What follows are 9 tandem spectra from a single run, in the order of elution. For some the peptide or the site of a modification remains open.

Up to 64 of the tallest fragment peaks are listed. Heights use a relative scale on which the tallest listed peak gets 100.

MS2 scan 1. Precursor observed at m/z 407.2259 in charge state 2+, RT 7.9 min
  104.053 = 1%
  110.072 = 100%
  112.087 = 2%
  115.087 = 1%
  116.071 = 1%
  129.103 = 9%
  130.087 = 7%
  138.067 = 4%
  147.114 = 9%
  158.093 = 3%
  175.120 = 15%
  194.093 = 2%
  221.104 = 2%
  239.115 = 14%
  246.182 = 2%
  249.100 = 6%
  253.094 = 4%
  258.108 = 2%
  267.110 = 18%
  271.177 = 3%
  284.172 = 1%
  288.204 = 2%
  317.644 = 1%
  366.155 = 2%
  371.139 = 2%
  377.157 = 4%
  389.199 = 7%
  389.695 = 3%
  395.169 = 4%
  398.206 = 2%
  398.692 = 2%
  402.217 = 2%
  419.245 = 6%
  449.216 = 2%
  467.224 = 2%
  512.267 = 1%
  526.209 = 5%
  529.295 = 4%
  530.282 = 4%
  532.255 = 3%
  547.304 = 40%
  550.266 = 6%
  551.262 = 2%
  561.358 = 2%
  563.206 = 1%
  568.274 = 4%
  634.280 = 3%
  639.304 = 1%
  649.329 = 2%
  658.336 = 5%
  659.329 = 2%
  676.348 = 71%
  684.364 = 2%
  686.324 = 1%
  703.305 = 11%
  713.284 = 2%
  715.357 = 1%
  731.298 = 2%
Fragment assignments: imm(H) at 110.072, y1-H2O at 129.103, y1-NH3 at 130.087, y1 at 147.114, y2 at 246.182, b2 at 253.094, b4-H2O at 449.216, b4 at 467.224, b5-H2O at 550.266, y5 at 561.358, b5 at 568.274, b6-H2O at 649.329
Match: HDLTTVK 40%

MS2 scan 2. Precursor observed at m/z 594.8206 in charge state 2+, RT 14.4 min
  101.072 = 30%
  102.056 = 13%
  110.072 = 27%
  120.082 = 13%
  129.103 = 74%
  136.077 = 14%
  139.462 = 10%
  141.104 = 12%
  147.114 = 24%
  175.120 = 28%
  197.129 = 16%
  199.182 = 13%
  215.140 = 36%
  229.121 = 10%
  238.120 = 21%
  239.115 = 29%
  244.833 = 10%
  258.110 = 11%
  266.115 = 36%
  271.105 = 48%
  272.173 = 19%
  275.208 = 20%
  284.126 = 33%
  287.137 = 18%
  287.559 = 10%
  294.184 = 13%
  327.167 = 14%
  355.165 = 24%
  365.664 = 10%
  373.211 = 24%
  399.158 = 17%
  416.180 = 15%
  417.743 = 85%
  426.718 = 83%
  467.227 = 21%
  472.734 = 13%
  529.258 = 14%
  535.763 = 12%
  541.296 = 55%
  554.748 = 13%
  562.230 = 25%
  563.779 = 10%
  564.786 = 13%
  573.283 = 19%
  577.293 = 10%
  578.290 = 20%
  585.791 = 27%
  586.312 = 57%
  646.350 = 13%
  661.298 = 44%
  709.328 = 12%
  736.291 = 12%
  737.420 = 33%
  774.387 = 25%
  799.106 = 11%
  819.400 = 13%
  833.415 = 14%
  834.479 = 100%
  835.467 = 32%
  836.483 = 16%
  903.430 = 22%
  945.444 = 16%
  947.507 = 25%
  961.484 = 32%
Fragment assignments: none made
Match: no peptide assigned

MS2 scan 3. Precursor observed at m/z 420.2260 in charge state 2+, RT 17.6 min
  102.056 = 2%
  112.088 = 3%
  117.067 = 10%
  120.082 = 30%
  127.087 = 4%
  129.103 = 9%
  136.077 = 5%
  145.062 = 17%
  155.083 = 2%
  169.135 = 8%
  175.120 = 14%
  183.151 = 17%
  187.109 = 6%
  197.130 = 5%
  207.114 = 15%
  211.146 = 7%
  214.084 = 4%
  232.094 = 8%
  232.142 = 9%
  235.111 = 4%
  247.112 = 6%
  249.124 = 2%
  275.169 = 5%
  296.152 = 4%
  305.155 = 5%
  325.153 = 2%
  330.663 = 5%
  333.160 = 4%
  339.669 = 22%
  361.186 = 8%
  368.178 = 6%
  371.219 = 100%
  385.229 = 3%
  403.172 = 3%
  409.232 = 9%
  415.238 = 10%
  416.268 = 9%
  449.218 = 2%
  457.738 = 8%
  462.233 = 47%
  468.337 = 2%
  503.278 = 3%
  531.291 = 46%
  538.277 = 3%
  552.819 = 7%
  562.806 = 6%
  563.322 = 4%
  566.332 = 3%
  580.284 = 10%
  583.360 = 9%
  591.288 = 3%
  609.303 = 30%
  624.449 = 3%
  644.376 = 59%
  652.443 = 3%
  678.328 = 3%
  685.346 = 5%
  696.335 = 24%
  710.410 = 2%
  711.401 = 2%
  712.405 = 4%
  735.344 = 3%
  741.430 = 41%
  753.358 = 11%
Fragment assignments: none made
Match: no reliable match

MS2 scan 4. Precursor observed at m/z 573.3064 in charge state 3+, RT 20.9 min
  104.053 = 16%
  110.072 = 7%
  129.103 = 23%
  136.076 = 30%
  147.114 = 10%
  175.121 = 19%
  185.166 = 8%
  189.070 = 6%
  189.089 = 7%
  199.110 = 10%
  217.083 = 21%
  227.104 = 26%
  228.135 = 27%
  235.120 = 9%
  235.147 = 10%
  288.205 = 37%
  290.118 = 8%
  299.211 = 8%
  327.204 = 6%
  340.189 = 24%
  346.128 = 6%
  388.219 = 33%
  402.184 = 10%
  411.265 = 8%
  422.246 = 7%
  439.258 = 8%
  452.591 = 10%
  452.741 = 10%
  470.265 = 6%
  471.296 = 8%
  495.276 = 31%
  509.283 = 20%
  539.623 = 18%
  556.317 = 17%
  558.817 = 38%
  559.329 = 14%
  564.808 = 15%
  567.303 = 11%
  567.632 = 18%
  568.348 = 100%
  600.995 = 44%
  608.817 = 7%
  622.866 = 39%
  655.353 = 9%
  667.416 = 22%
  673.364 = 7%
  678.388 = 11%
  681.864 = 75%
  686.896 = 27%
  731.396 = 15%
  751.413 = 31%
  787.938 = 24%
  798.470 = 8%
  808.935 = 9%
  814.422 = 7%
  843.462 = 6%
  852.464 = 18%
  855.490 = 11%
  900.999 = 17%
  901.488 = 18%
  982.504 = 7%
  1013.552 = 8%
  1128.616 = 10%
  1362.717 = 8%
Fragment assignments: none made
Match: none found

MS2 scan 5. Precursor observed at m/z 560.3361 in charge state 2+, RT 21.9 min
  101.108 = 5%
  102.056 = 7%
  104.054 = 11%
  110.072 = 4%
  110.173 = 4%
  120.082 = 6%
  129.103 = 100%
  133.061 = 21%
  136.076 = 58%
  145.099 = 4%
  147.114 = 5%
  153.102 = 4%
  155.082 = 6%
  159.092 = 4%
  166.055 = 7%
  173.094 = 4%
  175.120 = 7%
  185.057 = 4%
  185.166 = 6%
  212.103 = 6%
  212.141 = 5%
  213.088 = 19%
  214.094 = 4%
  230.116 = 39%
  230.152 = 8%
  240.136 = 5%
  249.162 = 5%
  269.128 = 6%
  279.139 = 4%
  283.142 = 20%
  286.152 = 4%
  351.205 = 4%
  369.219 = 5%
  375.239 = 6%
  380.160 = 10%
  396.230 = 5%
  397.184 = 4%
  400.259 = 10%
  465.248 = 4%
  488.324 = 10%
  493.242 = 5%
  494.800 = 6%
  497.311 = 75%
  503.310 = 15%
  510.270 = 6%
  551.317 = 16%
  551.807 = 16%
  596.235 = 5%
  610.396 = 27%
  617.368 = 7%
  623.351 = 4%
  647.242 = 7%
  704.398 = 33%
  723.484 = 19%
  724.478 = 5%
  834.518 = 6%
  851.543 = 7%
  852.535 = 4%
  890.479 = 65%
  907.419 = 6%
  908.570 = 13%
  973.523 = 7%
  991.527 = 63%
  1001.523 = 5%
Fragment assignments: none made
Match: unknown

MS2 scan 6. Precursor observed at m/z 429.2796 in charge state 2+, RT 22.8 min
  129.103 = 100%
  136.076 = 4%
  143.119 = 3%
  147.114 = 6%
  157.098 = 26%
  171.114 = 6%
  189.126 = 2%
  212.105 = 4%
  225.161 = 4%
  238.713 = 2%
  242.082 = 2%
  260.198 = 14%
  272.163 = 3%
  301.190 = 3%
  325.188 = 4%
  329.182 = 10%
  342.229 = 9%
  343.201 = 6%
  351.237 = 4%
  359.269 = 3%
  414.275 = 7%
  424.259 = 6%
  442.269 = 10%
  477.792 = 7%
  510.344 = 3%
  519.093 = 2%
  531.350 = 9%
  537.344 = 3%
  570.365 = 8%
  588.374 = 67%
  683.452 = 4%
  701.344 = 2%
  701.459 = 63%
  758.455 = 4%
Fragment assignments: a2 at 129.103, int LG-CO at 143.119, y1 at 147.114, b2 at 157.098, int LG at 171.114, y2 at 260.198, int LGT at 272.163, int GTAV at 329.182, y7-H2O++ at 342.229, int LGTA at 343.201, y7++ at 351.237, y3 at 359.269, y5 at 531.350, y6-H2O at 570.365, y6 at 588.374, y7-H2O at 683.452, y7 at 701.459
Match: GVLGTAVLK 90%
Calculated mass: 856.5382 Da
Matched intensity: 83%
Order not fixed by the main ion series: G1-V2, T5-A6

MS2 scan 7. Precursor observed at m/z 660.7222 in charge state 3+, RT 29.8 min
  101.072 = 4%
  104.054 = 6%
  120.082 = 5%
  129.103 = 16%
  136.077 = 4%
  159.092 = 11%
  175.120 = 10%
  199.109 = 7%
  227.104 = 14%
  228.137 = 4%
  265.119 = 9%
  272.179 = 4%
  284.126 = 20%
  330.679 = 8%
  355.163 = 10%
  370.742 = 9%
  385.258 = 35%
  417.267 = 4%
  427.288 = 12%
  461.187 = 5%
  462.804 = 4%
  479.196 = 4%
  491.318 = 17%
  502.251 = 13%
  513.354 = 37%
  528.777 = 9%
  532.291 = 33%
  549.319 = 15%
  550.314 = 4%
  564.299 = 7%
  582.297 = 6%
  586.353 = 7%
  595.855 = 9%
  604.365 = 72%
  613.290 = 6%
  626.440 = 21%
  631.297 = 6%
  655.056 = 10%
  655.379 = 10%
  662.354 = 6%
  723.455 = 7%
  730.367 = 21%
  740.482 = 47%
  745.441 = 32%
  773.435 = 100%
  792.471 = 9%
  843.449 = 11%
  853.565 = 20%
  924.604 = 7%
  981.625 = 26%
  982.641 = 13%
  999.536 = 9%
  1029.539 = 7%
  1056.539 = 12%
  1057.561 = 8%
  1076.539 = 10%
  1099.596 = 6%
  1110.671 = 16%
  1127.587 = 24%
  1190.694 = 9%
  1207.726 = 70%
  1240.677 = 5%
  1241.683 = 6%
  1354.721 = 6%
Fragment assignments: none made
Match: no reliable match

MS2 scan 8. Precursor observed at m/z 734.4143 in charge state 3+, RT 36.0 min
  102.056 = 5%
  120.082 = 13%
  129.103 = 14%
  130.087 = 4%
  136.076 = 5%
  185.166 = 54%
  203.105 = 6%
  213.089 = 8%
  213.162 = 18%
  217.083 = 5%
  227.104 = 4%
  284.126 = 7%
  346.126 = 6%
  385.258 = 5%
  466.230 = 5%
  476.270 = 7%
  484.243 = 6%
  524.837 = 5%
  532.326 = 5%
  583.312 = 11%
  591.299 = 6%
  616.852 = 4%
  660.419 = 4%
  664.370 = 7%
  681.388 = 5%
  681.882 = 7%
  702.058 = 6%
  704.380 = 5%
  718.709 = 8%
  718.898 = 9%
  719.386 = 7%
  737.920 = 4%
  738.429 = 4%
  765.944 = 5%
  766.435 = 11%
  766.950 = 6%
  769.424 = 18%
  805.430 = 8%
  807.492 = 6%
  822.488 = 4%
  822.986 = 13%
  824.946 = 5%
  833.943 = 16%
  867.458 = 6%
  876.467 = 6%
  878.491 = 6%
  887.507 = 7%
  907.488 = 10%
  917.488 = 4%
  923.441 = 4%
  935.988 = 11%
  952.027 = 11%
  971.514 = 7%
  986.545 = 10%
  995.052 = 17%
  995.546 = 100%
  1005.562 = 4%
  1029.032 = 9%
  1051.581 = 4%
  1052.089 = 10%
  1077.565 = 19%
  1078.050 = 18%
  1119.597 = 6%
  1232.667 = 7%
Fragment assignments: none made
Match: unassigned

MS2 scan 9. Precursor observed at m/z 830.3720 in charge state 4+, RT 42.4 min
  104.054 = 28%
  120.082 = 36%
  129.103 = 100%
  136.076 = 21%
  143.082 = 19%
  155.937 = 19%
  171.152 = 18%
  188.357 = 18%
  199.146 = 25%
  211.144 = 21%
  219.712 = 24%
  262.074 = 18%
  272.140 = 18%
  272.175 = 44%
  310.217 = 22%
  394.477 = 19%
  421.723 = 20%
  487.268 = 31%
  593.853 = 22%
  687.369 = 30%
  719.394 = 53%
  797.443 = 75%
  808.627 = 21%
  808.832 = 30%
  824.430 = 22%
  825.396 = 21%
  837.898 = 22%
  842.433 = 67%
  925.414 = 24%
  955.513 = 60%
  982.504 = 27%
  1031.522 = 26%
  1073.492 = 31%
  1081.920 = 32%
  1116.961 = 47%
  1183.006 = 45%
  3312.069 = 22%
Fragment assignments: none made
Match: unidentified

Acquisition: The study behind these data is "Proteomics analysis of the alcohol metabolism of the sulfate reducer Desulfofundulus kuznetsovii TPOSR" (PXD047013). organism=Desulfofundulus sp. TPOSR. Sample details: strain: TPOSR (DSM 110707); genome: GCF_011393055.1; material: cells; treatment: methanol (20 mM) as electron donor; time: mid-exponential phase. Proteolysis was carried out with trypsin. Instrument = Orbitrap Exploris 480; fragmentation = HCD.